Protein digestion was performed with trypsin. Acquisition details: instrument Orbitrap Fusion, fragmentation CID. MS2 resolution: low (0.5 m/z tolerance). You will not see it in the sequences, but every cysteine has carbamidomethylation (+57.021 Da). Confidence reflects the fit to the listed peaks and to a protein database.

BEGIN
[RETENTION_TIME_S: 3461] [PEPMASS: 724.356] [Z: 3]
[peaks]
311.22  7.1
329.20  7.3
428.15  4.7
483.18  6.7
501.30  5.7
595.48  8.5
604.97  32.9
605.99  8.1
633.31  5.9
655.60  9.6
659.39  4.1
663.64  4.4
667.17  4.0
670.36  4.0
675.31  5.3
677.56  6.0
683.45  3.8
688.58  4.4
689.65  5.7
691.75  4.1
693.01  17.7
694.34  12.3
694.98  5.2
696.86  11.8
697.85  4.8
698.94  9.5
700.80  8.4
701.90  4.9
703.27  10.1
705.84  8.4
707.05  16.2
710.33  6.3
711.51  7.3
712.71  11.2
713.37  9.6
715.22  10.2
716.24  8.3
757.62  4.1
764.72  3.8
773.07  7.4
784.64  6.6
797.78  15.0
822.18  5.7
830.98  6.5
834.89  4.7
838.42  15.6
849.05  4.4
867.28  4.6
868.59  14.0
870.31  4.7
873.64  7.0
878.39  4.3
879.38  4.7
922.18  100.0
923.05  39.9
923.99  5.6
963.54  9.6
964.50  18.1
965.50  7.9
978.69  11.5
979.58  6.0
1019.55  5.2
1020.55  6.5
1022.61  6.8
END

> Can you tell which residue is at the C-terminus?
Arginine, symbol R.

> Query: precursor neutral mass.
Mass (neutral) 2170.046 Da, computed as (m/z − 1.00728) × 3.

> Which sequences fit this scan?
  NTIPVTHEAPM(+15.99)PGDLFMER (0.98)

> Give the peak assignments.
867.28  y7
964.50  y8
604.97  y10 2+
873.64  y15 2+
922.18  y16 2+
978.69  y17 2+
329.20  b3
963.54  b9
311.22  b3-H2O
595.48  b11-H2O 2+
965.50  y8 iso1

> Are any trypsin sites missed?
None were missed.